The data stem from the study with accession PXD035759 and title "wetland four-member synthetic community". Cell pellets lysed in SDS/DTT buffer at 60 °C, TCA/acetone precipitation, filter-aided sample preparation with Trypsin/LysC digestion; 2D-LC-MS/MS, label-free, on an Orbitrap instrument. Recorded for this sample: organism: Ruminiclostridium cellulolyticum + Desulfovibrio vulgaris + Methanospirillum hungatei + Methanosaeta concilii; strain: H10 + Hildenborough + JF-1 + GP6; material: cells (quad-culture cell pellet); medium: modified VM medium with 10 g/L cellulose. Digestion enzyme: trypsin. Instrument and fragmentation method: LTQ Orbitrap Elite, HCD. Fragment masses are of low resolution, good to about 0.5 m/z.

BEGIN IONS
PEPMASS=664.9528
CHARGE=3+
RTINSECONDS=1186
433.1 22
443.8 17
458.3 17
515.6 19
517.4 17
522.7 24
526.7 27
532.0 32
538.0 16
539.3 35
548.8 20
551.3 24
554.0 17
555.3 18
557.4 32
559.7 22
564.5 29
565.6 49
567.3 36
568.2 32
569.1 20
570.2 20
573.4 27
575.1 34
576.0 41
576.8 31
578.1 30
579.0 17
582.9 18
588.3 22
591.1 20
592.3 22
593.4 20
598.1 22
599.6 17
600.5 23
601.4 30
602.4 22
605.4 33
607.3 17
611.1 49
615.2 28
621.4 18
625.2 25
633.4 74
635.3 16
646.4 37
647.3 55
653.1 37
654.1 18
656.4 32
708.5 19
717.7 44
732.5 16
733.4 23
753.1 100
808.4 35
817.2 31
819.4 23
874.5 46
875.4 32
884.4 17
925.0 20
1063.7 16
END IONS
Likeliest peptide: GSTDQAEEINESVSHM[+15.9949]DK (99%)
Mods: oxidation on M16
Molecular formula: C78H125N23O36S
Calculated mass: 1991.8378 Da
Intensity explained: 25%
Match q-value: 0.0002
Taxon: Ruminiclostridium cellulolyticum
Fragment annotation:
ion	m/z
y13(2+)	753.1
y5	633.4
y15(2+)	874.5
y12(2+)	717.7
y11(2+)	653.1
y9(2+)	532.0
y14(2+)	817.2
y5-18	615.2
y7	819.4
y16(2+)	925.0
y6	732.5